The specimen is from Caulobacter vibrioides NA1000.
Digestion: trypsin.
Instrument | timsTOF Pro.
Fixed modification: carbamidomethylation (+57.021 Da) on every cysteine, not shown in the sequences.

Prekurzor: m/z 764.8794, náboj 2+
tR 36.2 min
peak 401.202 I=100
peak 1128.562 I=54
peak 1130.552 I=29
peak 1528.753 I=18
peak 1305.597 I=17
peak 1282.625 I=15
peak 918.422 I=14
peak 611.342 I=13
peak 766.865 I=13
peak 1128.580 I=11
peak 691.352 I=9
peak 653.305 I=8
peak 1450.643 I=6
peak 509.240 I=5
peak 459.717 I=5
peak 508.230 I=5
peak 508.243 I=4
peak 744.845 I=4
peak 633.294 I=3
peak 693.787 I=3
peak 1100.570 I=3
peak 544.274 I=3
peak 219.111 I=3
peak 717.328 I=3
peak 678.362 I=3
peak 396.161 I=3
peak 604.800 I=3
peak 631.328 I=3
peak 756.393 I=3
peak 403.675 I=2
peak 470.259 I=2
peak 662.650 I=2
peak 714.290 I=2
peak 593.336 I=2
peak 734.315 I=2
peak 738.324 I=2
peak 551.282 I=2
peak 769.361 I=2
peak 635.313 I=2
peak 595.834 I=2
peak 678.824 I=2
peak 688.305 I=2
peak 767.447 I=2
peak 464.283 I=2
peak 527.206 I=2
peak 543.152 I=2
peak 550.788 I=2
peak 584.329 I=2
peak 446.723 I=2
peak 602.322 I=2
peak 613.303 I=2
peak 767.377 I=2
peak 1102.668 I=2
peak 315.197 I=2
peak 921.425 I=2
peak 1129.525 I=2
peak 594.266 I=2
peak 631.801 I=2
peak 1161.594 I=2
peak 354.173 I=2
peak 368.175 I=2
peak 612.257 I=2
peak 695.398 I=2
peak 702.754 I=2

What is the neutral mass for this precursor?
1527.744 Da, found by subtracting 1.00728 from the m/z and multiplying the difference by 2.

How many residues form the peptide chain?
Peptide length = 14 residues.

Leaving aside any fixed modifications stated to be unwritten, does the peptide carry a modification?
The answer is no.

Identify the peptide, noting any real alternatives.
* HMHVQGDLPIPGVE 98%

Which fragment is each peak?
{"y4+": 401.202, "y6+": 611.342, "b5+": 633.294, "b8+": 918.422, "b8++": 459.717, "b9++": 508.243, "b10+": 1128.562, "b11++": 613.303, "b12+": 1282.625, "b13++": 691.352, "y6-H2O+": 593.336, "b11-NH3++": 604.800, "a10+": 1100.570, "precursor+": 1528.753, "int MHV": 368.175, "int PIPGV": 464.283}

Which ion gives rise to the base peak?
The ion observed at m/z 401.202 is y4+. It represents the last 4 residues (PGVE), charge 1+.

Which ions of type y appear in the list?
y4 and y6.